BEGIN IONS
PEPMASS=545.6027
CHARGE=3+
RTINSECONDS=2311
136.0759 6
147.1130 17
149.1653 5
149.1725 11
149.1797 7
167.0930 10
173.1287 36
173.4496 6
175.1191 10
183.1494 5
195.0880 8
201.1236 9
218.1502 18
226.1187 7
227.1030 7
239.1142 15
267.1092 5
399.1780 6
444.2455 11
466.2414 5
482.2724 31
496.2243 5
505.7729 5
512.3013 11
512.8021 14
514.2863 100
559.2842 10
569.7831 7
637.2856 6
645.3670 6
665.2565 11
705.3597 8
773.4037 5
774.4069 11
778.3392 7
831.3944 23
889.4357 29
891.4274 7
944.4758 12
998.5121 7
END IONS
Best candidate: THFNHPQEVTPEAK
Estimated confidence: confident
Elemental formula: C72H107N21O23; Theoretical neutral mass: 1633.7849 Da; Precursor mass error: +0.9 ppm; Backbone bonds with an ion: 7 of 13; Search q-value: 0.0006; Protein: L-lysine 2,3-aminomutase (kamA, Q8RHX4); Position in protein: 231-244; Stretches of unproven order: T1-H2, F3-H5, P6-Q7, V9-T10, P11-E12
Matched peaks: y1 at 147.1130; y2 at 218.1502; y4 at 444.2455; y7 at 773.4037; y9 at 998.5121; b2 at 239.1142; b5 at 637.2856; b8 2+ at 496.2243; y2-NH3 at 201.1236; y10-H2O 2+ at 559.2842

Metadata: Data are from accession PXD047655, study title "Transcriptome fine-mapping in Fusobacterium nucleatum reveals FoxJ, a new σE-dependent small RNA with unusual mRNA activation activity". The sample was taken from Fusobacterium nucleatum subsp. nucleatum ATCC 23726. Digestion: trypsin. Run on Orbitrap Fusion, fragmented with HCD.